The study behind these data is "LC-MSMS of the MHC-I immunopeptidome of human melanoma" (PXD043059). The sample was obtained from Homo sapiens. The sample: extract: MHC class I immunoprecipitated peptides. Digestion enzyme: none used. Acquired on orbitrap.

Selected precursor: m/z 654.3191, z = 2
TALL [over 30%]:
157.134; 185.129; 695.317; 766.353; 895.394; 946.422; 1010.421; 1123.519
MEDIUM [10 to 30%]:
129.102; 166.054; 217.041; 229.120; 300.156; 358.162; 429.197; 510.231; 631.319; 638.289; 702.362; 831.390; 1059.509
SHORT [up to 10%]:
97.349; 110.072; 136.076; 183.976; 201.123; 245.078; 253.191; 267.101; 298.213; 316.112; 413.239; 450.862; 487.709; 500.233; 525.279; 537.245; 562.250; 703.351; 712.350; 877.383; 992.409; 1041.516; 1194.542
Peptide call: LALDEAGQRSTM[Oxidation]
Assignment confidence: 99%
Modifications: oxidation on M12 | Calculated monoisotopic mass: 1306.6187 Da | Precursor mass error: +3.8 ppm | Matched intensity: 89% | Residues whose order the peaks leave open: R9-S10
Peak identities: 166.05 y(1); 267.10 y(2); 510.23 y(4); 638.29 y(5); 695.32 y(6); 766.35 y(7); 895.39 y(8); 1010.42 y(9); 1123.52 y(10); 562.25 y(10)++; 1194.54 y(11); 185.13 b(2); 298.21 b(3); 413.24 b(4); 631.32 y(6)-CH4SO; 831.39 y(8)-CH4SO; 877.38 y(8)-H2O; 946.42 y(9)-CH4SO; 992.41 y(9)-H2O; 1059.51 y(10)-CH4SO; 157.13 a(2); 201.12 int LD-CO; 229.12 int LD; 245.08 int DE; 300.16 int ALD; 316.11 int DEA; 358.16 int LDE; 429.20 int ALDE